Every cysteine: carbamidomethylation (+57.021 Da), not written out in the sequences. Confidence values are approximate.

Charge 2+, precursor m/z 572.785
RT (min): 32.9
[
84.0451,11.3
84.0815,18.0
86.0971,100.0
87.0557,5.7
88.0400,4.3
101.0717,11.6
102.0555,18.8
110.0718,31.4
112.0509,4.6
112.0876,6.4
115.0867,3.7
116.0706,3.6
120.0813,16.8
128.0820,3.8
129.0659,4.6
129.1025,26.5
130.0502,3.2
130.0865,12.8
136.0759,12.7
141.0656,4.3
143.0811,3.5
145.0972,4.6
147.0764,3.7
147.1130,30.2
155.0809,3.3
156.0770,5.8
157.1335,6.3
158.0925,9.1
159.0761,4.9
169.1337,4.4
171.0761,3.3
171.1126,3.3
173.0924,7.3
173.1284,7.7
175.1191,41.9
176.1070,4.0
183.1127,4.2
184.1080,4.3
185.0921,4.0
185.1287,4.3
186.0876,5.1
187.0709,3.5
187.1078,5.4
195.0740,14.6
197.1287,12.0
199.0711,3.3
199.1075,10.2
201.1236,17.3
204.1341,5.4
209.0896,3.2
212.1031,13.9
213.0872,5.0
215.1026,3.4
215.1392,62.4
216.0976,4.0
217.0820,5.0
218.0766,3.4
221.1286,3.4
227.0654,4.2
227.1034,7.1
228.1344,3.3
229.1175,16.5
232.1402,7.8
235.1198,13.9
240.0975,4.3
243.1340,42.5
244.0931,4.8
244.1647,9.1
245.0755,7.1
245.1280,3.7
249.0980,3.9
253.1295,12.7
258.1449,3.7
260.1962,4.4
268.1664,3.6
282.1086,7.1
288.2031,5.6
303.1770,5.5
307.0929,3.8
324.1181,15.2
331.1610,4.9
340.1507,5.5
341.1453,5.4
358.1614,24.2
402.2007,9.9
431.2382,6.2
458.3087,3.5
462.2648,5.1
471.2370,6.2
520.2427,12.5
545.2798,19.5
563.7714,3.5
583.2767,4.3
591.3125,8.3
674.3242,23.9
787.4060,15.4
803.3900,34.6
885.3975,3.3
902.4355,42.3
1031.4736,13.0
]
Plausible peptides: {"LEDLENQQR": 0.99}
Formula: C46H77N15O19; Monoisotopic mass: 1143.5520 Da; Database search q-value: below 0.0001; Source protein: Exocyst complex component 2 (sec-5, Q22706); Precursor neutral mass: 1143.555 Da
Interpreted peaks: Imm-E-H2O = 84.0451, Imm-L/I = 86.0971, Imm-N = 87.0557, Imm-D = 88.0400, Imm-Q = 101.0717, Imm-E = 102.0555, Imm-R-NH3 = 112.0876, y1-NH3 = 158.0925, y1 = 175.1191, a2 = 215.1392, b2 = 243.1340, y2 = 303.1770, b3-H2O = 340.1507, b3 = 358.1614, y3 = 431.2382, y4 = 545.2798, precursor-H2O²⁺ = 563.7714, y5 = 674.3242, y6 = 787.4060, y7-NH3 = 885.3975, y7 = 902.4355, y8 = 1031.4736

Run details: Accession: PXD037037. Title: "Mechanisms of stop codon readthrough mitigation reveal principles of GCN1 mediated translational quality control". The study covers Caenorhabditis elegans and Homo sapiens. Digestion: trypsin. MS2 spectra: HCD, acquired on Q Exactive HF.